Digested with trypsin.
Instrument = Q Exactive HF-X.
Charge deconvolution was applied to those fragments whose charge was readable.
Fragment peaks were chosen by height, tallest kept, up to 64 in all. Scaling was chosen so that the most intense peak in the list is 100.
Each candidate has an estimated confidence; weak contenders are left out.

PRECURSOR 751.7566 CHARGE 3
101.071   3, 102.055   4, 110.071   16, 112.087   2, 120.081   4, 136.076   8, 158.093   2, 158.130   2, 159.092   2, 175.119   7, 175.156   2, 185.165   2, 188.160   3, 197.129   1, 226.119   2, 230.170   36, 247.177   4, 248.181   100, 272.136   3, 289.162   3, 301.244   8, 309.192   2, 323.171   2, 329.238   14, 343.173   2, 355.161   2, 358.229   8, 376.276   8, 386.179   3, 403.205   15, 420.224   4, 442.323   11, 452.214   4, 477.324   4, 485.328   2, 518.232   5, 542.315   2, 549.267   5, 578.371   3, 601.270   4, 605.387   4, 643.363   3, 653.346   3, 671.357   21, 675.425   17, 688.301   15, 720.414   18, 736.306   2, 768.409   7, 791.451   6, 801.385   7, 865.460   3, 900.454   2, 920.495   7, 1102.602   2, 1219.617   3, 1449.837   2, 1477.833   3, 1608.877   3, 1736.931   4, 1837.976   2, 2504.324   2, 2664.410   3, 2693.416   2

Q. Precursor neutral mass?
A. Computed: 2252.248 Da. Method: (m/z − 1.00728) × 3.

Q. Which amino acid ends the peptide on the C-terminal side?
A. Lysine, symbol K.

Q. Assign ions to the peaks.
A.
whole tag	230.170
b4	671.357
y4	675.425
y1	376.276
b1	358.229
b5	768.409
imm(E)	102.055
imm(F)	120.081
y2	477.324
y3	578.371
b4-18	653.346
b6	865.460
b9	1219.617
imm(Q)	101.071
a4	643.363
b3	542.315

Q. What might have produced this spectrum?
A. (tmt)-QPSQ(deam)PPPQEIFVPTTK(tmt) (99%)

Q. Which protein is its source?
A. Small proline-rich protein 3 (SPRR3, Q9UBC9), residues 23 to 38.

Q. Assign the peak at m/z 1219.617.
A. The annotation at m/z 1219.617 is b9, which stands for the first 9 residues (QPSQPPPQE), charge 1+.